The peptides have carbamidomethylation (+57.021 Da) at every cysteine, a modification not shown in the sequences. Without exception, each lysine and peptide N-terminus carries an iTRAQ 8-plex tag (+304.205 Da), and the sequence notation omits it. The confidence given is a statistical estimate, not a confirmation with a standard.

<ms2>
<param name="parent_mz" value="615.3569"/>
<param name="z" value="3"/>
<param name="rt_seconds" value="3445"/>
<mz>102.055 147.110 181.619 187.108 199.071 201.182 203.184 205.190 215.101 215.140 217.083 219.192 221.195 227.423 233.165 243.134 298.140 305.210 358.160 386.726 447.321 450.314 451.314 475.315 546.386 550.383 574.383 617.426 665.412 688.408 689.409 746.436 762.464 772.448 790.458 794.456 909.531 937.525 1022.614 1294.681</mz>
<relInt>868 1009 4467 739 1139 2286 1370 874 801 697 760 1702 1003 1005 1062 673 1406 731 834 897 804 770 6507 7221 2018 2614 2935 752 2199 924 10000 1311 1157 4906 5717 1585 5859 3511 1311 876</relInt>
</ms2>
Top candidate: not identified
Observed mass: 1843.049 Da

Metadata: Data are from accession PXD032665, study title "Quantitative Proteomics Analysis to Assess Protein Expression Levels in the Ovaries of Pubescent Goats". Sample from Capra hircus. Conditions of this sample: strain: Anhui white goat; material: ovary; itraq mix: prepubertal and pubertal ovaries. The enzyme used for digestion was trypsin. Recorded on Q Exactive HF.